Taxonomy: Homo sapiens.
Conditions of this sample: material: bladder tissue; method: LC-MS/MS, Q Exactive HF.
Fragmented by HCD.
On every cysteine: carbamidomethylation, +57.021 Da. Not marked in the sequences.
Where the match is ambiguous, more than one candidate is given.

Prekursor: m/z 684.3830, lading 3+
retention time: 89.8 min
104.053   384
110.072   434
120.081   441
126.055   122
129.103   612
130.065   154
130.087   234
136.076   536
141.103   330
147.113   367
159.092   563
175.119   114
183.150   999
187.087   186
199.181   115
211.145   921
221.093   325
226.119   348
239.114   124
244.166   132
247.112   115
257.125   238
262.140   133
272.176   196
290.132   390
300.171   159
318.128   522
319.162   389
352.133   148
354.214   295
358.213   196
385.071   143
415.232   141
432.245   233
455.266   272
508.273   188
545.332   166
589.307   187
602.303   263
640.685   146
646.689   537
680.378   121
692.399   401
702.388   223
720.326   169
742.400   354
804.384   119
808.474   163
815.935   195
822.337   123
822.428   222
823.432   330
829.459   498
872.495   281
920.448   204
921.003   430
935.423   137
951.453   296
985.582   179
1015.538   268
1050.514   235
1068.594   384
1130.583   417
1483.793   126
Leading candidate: IPPLFPQKPLSLFQTSHT
Confidence: 0.90
Chemical formula: C98H151N23O25
Explained intensity: 35%
Cleavages seen: 8 of 17
Source protein: Cell cycle and apoptosis regulator protein 2 (CCAR2, Q8N163)
Position in protein: 155-172
Precursor neutral mass: 2050.127 Da
Order not fixed by the main ion series: P3-L4, P6-K8, P9-L10, S11-L12, F13-S16, H17-T18
Ion assignments: {"257.13": "y2", "720.33": "y6", "920.45": "y8", "1130.58": "y10", "1483.79": "y13", "742.40": "y13(2+)", "815.94": "y14(2+)", "921.00": "y16(2+)", "646.69": "y17(3+)", "211.15": "b2", "239.11": "y2-H2O", "183.15": "a2", "354.21": "internal PQK", "358.21": "internal PLF", "455.27": "internal PPLF", "680.38": "internal PPLFPQ", "110.07": "H immonium", "120.08": "F immonium"}